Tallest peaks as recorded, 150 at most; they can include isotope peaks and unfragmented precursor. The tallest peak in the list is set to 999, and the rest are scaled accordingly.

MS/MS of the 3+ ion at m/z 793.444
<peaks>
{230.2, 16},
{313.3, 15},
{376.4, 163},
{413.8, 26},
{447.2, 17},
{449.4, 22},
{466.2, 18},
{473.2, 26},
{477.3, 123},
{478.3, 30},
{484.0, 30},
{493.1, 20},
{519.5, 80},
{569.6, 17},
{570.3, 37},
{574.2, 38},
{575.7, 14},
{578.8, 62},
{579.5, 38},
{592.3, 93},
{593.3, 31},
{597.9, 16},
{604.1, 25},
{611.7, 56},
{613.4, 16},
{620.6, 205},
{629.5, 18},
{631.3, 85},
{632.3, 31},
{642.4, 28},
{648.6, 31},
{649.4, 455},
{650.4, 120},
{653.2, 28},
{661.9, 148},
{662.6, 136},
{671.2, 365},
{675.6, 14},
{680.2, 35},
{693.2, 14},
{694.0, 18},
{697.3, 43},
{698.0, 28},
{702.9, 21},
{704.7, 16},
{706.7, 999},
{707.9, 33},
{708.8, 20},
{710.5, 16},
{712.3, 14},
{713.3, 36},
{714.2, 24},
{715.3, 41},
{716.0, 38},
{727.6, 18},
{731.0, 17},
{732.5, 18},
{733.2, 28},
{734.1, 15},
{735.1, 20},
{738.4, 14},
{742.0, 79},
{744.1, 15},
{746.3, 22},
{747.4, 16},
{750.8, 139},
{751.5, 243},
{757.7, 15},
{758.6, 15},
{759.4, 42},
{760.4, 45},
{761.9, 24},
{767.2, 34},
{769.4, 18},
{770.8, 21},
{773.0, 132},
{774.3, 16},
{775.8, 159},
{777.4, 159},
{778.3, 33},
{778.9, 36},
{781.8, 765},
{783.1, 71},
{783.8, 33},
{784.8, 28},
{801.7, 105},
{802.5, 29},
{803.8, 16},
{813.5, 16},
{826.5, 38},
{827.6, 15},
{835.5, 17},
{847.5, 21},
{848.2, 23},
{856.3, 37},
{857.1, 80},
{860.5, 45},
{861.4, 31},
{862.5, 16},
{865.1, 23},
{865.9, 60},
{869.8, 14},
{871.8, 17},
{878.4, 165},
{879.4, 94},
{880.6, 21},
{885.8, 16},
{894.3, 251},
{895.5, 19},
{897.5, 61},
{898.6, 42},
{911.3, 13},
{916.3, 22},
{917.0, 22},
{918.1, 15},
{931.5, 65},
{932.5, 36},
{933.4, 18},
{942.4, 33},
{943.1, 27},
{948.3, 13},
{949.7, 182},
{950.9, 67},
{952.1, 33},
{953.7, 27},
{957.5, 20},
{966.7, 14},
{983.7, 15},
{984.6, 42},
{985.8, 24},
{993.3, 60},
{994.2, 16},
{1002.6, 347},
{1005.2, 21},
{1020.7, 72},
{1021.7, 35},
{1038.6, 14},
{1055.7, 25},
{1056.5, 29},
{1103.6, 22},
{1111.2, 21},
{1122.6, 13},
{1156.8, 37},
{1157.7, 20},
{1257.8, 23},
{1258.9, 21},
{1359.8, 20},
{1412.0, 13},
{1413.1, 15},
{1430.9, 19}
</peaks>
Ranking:
  [TMT6plex]-IEGIALASATTTAATQGDTK[TMT6plex]: 99%
PTMs: a TMT 6/10/11-plex tag on the N-terminus and a TMT 6/10/11-plex tag on K20; Calculated monoisotopic mass: 2377.3106 Da; Bonds covered: 15 of 19; Source protein: VPS13-like middle region domain-containing protein (PAPYR_8520, A0ABQ8UDX8); Residues: 612-631; Species: Paratrimastix pyriformis; Stretches of unproven order: I1-I4, T12-A13
Peak labels:
- b13-H2O^2+, 706.7
- y4, 649.4
- b12-H2O^2+, 671.2
- b17^2+, 894.3
- b11-H2O^2+, 620.6
- y7, 949.7
- y6, 878.4
- y1, 376.4
- y5, 777.4
- b14^2+, 750.8
- y11^2+, 662.6
- y2, 477.3
- y4 isotope, 650.4
- b15^2+, 801.7
- y6 isotope, 879.4
- y3, 592.3
- y4-H2O, 631.3
- y7-H2O, 931.5
- b10^2+, 578.8
- b7, 897.5
- y5-NH3, 760.4
- b7 isotope, 898.6
- y5-H2O, 759.4
- b8, 984.6
- b6, 826.5
- b10, 1156.8
- b5, 713.3
- y5 isotope, 778.3
- y3 isotope, 593.3
- y2 isotope, 478.3
- y12^2+, 698.0
- b4, 642.4
- b9, 1055.7
- b8 isotope, 985.8
- b11, 1257.8
- y9-H2O, 1103.6
- b11 isotope, 1258.9
- b10 isotope, 1157.7
- b6 isotope, 827.6

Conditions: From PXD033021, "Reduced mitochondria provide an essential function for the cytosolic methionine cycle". The sample was prepared from Paratrimastix pyriformis. Sample details: material: cells; tmt channels: differential centrifugation subcellular fractions (LOPIT). Protein cleavage by trypsin. Acquired on Orbitrap Fusion with CID. Fragment tolerance: 0.5 m/z.